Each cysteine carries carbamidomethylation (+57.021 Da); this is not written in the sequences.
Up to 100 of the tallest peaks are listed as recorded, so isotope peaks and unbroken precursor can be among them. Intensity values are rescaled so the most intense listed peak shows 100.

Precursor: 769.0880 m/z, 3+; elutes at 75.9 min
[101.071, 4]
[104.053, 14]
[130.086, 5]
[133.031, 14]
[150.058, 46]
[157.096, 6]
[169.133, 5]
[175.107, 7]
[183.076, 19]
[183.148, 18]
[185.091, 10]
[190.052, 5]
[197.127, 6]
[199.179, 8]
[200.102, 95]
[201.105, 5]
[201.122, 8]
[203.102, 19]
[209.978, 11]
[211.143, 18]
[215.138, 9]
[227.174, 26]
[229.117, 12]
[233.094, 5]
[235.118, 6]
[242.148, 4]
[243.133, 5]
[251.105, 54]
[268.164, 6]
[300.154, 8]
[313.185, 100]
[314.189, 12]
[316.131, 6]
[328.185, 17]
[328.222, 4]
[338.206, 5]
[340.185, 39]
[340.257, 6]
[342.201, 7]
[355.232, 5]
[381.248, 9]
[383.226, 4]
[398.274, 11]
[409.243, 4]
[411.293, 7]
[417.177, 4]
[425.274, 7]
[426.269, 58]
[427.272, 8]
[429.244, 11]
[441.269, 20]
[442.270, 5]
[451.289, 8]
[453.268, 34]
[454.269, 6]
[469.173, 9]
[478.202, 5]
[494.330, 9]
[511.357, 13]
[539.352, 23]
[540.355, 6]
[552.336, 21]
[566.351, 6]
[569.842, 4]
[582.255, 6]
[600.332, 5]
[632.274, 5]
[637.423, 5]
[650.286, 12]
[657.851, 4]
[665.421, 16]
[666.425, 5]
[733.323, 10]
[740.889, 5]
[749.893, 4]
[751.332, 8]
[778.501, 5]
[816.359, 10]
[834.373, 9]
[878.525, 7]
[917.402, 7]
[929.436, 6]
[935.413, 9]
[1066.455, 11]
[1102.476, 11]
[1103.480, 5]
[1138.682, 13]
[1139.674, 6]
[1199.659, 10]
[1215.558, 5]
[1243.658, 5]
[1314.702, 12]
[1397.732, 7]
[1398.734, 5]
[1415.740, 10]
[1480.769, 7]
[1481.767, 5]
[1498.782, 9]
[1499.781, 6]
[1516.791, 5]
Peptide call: AQLLLPLEIVLPHQDTATTTM
Confidence: near certain, 99%
Modifications: none
Elemental formula: C103H173N25O32S
Precursor mass error: +1.0 ppm
Share of listed intensity explained: 54%
Measured neutral mass: 2304.242 Da
Specificity: one end was not made by the enzyme
Peak labels:
imm Q 101.071
imm M 104.053
y1 150.058
b2-NH3 183.076
b2 200.102
b2 iso1 201.105
y2-H2O 233.094
y2 251.105
b3 313.185
b3 iso1 314.189
int(PLE) 340.185
int(LLL) 340.257
int(EIV) 342.201
int(QLL) 355.232
a4 398.274
b4-NH3 409.243
b4 426.269
b4 iso1 427.272
int(LPLE) 453.268
int(LPLE) iso1 454.269
int(PHQD) 478.202
a5 511.357
b5 539.352
b5 iso1 540.355
int(PLEIV) 552.336
int(PHQDTA) 650.286
int(PLEIVL) 665.421
int(PLEIVL) iso1 666.425
b8 878.525
y10 1102.476
y10 iso1 1103.480
y11 1215.558

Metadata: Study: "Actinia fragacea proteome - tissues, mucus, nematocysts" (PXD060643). The sample is from Actinia fragacea. Sample details: extract: SDT buffer protein extract, trypsin digest. The protein sample was treated with trypsin for digestion. The instrument was Q Exactive HF.